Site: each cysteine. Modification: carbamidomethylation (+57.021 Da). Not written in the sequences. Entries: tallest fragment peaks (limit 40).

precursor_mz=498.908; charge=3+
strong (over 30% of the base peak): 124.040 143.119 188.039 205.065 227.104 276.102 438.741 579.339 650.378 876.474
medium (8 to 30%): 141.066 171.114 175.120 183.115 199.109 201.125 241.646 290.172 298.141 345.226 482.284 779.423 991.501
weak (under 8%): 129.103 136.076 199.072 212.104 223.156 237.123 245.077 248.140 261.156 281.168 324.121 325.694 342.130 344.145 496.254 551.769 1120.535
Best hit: GM[Oxidation]AVEDPEAPHGLR
Assignment confidence: 99%
Modified residues: oxidation on M2; Explained intensity: 79%; Cleavages seen: 11 of 13; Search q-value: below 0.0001; Precursor neutral mass: 1493.702 Da; Order not fixed by the main ion series: G1-M2, G12-L13
Interpreted peaks: 579.34: y5 | 876.47: y8 | 438.74: y8²⁺ | 205.07: b2 | 650.38: y6 | 143.12: int(AV-CO) | 276.10: b3 | 227.10: int(PE) | 779.42: y7 | 171.11: int(AV) | 141.07: b2-CH4SO | 345.23: y3 | 298.14: int(PEA) | 175.12: y1 | 482.28: y4 | 241.65: y4²⁺ | 290.17: y5²⁺ | 991.50: y9 | 199.11: int(PE-CO) | 324.12: int(EDP-H2O) | 1120.54: y10 | 496.25: y9²⁺ | 245.08: int(ED) | 551.77: y10-H2O²⁺ | 342.13: int(EDP) | 212.10: b3-CH4SO | 325.69: y6²⁺ | 344.15: int(VED)

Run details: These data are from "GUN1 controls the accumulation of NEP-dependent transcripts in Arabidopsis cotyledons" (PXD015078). Organism of origin: Arabidopsis thaliana. The sample: strain: Col-0; genotype: wild type; material: seedlings (cotyledons); treatment: lincomycin; time: 6 days after sowing; extract: soluble protein fraction. The digesting enzyme was trypsin. Measurements were performed with Q Exactive as the instrument.